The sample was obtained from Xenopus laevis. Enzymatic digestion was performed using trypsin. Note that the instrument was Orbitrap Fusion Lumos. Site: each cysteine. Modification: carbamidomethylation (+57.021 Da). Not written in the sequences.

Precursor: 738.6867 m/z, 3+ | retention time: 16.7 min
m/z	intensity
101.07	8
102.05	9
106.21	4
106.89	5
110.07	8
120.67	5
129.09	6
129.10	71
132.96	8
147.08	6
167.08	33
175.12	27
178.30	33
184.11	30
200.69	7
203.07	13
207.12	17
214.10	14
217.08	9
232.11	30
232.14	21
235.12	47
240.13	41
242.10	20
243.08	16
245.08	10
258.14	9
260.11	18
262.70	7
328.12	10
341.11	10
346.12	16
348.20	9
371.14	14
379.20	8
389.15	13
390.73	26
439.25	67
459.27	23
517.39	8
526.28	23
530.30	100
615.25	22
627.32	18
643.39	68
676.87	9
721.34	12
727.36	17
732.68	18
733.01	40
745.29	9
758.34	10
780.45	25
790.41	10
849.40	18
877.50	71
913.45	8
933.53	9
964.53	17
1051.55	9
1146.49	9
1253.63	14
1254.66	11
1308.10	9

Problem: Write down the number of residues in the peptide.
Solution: Peptide length = 20 residues.

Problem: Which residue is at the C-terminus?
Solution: R, that is, arginine.

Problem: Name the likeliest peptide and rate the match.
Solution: QMEKDETVSDSSPHIANIGR [confident]

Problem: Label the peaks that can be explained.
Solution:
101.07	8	a1
102.05	9	E immonium
106.21	4	?
106.89	5	?
110.07	8	H immonium
120.67	5	?
129.09	6	?
129.10	71	?
132.96	8	?
147.08	6	?
167.08	33	?
175.12	27	y1
178.30	33	?
184.11	30	?
200.69	7	?
203.07	13	internal-SD
207.12	17	internal-PH-CO
214.10	14	?
217.08	9	internal-DE-CO
232.11	30	a2
232.14	21	y2
235.12	47	internal-PH
240.13	41	internal-EK-H2O
242.10	20	b2-H2O
243.08	16	b2-NH3
245.08	10	internal-DE
258.14	9	internal-EK
260.11	18	b2
262.70	7	?
328.12	10	internal-DET-H2O
341.11	10	?
346.12	16	internal-DET
348.20	9	internal-PHI
371.14	14	b3-H2O
379.20	8	?
389.15	13	b3
390.73	26	y7++
439.25	67	y8++
459.27	23	y4
517.39	8	?
526.28	23	y10++
530.30	100	y5
615.25	22	b5-NH3
627.32	18	y12++
643.39	68	y6
676.87	9	?
721.34	12	?
727.36	17	?
732.68	18	parent-H2O+++
733.01	40	parent-NH3+++
745.29	9	?
758.34	10	?
780.45	25	y7
790.41	10	?
849.40	18	y16++
877.50	71	y8
913.45	8	y17++
933.53	9	?
964.53	17	y9
1051.55	9	y10
1146.49	9	?
1253.63	14	y12
1254.66	11	?
1308.10	9	?

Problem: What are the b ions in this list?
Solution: b2 and b3.

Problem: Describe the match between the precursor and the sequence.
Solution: theoretical_mz=738.6867; error=0.0 ppm.